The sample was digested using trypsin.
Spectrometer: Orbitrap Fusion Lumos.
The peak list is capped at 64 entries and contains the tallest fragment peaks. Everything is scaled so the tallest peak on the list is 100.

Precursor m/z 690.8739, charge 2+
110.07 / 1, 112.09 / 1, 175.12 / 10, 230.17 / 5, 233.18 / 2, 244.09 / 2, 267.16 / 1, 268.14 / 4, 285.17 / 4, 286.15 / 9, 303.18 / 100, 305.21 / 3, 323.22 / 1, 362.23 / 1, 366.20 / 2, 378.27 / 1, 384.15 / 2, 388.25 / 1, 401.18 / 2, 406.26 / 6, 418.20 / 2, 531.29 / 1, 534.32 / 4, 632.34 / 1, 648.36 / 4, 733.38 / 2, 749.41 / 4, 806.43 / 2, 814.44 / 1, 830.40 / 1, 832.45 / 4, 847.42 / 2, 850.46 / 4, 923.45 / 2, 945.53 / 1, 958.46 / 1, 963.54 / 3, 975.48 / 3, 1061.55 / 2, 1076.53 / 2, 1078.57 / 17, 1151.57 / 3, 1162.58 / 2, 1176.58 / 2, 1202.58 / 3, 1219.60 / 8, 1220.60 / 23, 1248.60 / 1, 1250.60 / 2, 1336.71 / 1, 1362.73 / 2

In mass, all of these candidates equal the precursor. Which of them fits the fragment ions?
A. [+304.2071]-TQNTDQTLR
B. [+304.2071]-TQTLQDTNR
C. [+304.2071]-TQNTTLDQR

C, that is, [+304.2071]-TQNTTLDQR. b and y ions that find a matching peak: 9 for A, 5 for B and 15 for C.

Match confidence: 99%
Interpreted peaks: {"y1+": 175.12, "y2+": 303.18, "y3+": 418.20, "y4+": 531.29, "y5+": 632.34, "y6+": 733.38, "y7+": 847.42, "y8+": 975.48, "b1+": 406.26, "b2+": 534.32, "b3+": 648.36, "b4+": 749.41, "b5+": 850.46, "b6+": 963.54, "b7+": 1078.57, "y2-H2O+": 285.17, "y2-NH3+": 286.15, "y3-NH3+": 401.18, "y7-NH3+": 830.40, "y8-NH3+": 958.46, "b5-H2O+": 832.45, "b6-H2O+": 945.53, "b7-NH3+": 1061.55, "a1+": 378.27, "int. DQ": 244.09, "immonium R-NH3": 112.09, "tag ion": 305.21}